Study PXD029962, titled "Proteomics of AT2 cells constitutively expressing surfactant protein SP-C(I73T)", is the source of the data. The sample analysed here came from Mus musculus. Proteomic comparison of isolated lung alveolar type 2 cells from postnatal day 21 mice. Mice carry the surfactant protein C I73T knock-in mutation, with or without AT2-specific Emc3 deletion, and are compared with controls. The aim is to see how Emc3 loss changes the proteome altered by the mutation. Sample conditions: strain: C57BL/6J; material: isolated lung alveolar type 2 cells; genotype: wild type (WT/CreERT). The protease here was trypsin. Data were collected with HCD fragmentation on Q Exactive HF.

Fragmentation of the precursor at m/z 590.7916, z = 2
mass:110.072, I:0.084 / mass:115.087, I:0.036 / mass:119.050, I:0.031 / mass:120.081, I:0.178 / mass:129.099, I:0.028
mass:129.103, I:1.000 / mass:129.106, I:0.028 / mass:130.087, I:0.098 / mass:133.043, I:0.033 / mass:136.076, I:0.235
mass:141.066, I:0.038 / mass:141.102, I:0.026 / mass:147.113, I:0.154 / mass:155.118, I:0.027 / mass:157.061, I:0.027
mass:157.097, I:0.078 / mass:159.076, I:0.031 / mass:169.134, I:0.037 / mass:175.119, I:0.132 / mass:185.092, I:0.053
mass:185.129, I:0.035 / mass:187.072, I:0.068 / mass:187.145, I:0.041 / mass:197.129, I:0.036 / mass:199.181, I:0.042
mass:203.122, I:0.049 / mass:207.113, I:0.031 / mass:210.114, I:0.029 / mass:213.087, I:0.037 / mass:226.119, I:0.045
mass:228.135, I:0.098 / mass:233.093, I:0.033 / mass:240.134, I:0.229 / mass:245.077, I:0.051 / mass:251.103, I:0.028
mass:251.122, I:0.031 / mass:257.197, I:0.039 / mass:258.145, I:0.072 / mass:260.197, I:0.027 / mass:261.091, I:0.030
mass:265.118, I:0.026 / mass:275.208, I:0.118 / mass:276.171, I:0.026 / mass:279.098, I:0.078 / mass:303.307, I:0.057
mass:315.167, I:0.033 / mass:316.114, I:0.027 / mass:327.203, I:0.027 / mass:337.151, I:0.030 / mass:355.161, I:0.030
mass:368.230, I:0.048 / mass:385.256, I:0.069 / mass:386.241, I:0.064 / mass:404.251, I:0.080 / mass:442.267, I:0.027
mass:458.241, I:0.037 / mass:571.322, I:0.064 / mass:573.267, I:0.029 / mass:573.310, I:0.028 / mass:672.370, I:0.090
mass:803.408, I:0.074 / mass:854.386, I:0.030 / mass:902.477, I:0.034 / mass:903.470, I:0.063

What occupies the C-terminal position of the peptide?
Arginine (R)

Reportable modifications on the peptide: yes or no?
No, none to report.

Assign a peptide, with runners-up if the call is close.
YDVMTGEPIR (99%)

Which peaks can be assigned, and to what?
- 136.076: immonium Y
- 175.119: y1+
- 251.103: a2+
- 261.091: b2-H2O+
- 279.098: b2+
- 368.230: y3-NH3+
- 385.256: y3+
- 571.322: y5+
- 672.370: y6+
- 803.408: y7+
- 902.477: y8+

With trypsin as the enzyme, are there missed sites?
No, none.